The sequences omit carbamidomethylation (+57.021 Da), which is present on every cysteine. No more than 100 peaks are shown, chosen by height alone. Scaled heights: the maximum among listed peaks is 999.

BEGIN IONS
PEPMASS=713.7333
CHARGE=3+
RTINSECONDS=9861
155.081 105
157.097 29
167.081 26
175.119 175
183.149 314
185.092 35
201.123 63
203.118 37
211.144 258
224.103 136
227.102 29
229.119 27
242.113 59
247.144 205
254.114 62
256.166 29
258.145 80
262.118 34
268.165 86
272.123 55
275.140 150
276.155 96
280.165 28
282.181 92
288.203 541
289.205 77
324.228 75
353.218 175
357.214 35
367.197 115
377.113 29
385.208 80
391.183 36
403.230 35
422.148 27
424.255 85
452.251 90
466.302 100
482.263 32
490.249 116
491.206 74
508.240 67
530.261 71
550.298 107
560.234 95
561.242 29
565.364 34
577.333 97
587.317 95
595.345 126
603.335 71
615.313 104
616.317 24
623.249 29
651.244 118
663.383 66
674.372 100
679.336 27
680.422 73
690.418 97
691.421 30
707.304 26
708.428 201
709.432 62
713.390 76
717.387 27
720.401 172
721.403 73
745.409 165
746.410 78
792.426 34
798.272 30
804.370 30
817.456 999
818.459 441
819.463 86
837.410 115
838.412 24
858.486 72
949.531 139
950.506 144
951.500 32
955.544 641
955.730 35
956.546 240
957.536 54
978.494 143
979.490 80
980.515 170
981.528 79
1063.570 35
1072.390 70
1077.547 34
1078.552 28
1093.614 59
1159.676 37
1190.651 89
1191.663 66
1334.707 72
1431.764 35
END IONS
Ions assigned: y7 (817.456) | y2 (288.203) | y7 isotope (818.459) | internal LP-CO (183.149) | internal LP (211.144) | b7 (708.428) | y1 (175.119) | y6 (720.401) | y8 (980.515) | b10 (949.531) | internal PSG-H2O (224.103) | b6 (595.345) | b4-H2O (367.197) | y4 (550.298) | internal GP (155.081) | internal PSGPLY (615.313) | b6-H2O (577.333) | b7-H2O (690.418) | y10-NH3 2+ (587.317) | internal PSGPL (452.251) | y10 (1190.651) | y7 2nd isotope (819.463) | internal GPL (268.165) | b4 (385.208) | y2 isotope (289.205) | internal LPI (324.228) | y6 isotope (721.403) | y12 (1334.707) | internal PGLFD (530.261) | y10 isotope (1191.663) | y5 (663.383) | internal SL (201.123) | b7 isotope (709.432) | b3-H2O (254.114) | y9 (1093.614) | internal PSG (242.113) | b3 (272.123) | b12 (1159.676) | b2 (185.092) | a4 (357.214) | y3 (403.230) | y13 (1431.764) | b5 (482.263) | b7-H2O isotope (691.421) | a2 (157.097) | internal DI (229.119) | b2-H2O (167.081) | internal PSGPLY isotope (616.317)
Proposed peptide: PSSLPILPSGPLYPGLFDIR [99%]
Modifications: none
Molecular formula: C102H159N23O27
Precursor mass error: +0.2 ppm
Matched intensity: 58%
Organism: Mus musculus
Observed mass: 2138.178 Da
Order not shown by the fragments: P1-S2, S9-G10

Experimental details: Material from Mus musculus was analysed. The sample: material: whole brain lysate immunoprecipitate; treatment: anti-Gαo IP, GTPγS; dose: 100 µM nucleotide; extract: gel plug in-gel tryptic digest. Digestion: trypsin. Data acquired on Q Exactive Plus.